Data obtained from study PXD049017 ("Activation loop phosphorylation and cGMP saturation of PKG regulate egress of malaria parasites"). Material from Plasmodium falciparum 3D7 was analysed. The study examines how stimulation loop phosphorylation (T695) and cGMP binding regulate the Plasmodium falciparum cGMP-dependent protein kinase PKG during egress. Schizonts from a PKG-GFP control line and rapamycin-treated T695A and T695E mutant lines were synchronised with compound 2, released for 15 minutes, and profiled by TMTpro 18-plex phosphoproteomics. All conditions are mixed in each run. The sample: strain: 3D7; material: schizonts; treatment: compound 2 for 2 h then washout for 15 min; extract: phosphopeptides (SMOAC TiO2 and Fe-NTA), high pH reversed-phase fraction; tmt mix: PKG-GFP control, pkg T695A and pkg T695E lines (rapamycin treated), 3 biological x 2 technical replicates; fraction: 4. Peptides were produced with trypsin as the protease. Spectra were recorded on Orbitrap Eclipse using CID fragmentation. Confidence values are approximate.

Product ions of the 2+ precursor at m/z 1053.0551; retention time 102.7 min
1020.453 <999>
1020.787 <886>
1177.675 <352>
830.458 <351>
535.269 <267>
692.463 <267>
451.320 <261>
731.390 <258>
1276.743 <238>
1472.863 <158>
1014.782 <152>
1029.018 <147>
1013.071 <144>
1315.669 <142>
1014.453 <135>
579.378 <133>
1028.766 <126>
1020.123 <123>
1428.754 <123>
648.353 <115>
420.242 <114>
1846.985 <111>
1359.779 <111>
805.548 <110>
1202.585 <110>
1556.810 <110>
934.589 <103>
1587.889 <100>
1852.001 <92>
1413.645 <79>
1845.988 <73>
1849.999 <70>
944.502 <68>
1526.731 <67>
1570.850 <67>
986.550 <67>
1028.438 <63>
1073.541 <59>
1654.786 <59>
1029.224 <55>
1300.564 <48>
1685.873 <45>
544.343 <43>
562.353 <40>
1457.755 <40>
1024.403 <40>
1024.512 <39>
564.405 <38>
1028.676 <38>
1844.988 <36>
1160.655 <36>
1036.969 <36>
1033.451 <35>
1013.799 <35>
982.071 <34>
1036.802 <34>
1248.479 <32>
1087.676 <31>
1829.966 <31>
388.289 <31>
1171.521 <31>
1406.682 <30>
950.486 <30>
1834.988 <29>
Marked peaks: 420.24 = b1; 451.32 = y1; 535.27 = b2; 562.35 = y2-NH3; 579.38 = y2; 648.35 = b3; 692.46 = y3; 731.39 = b4-H3PO4; 805.55 = y4; 830.46 = b5-H3PO4; 934.59 = y5; 944.50 = b6-H3PO4; 1073.54 = b7-H3PO4; 1160.66 = y7-NH3; 1171.52 = b7; 1177.68 = y7; 1202.59 = b8-H3PO4; 1276.74 = y8; 1300.56 = b8; 1315.67 = b9-H3PO4; 1359.78 = y9-H3PO4; 1413.65 = b9; 1428.75 = b10-H3PO4; 1457.76 = y9; 1472.86 = y10-H3PO4; 1526.73 = b10; 1556.81 = b11-H3PO4; 1570.85 = y10; 1587.89 = y11-H3PO4; 1654.79 = b11; 1685.87 = y11
Rank 1: [TMTpro]-DDIT[Phospho]VNEEILQK[TMTpro]
Confidence: high
Lower-ranked matches: none
Modifications: a TMTpro tag on the N-terminus, phosphorylation on T4 and a TMTpro tag on K12 | Formula: C76[13C]14H152N17[15N]4O33P | Intensity explained: 51% | Cleavages seen: 10 of 11 | From protein: asparagine--tRNA ligase (PF3D7_0211800, O96198) | Organism: Plasmodium falciparum | Neutral mass: 2104.096 Da | Order taken from the database: N6-E7